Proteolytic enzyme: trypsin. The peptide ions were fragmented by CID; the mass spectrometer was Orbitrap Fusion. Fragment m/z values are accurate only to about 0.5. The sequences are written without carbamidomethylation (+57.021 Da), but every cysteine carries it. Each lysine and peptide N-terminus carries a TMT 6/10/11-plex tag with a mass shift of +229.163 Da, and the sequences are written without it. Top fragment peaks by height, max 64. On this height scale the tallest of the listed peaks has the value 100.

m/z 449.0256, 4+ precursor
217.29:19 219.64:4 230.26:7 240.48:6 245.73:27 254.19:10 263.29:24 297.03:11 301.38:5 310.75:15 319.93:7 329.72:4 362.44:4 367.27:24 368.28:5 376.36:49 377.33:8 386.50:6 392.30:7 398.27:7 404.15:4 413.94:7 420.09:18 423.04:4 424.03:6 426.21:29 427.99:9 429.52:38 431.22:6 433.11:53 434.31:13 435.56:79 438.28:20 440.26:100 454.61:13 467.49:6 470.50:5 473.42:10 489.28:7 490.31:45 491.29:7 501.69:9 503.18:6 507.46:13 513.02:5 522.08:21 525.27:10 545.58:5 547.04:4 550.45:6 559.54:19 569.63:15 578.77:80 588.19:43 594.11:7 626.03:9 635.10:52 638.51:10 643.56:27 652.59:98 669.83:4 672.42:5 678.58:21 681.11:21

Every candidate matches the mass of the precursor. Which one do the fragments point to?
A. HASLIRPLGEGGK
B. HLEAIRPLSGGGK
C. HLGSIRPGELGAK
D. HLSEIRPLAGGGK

Answer: A, HASLIRPLGEGGK.

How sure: confident, 99%
Assigned peaks: 217.29 -> y2 2+ | 245.73 -> y3 2+ | 263.29 -> b3 2+ | 367.27 -> b1 | 368.28 -> b1 iso1 | 376.36 -> y1 | 377.33 -> y1 iso1 | 435.56 -> b10 3+ | 438.28 -> b2 | 454.61 -> b6 2+ or b11 3+ | 490.31 -> y3 | 491.29 -> y3 iso1 | 522.08 -> y8 2+ | 525.27 -> b3 | 559.54 -> b8 2+ | 578.77 -> y9 2+ | 588.19 -> b9 2+ | 635.10 -> y10 2+ | 638.51 -> b4 | 643.56 -> b10-H2O 2+ | 652.59 -> b10 2+ | 678.58 -> y11 2+ | 681.11 -> b11 2+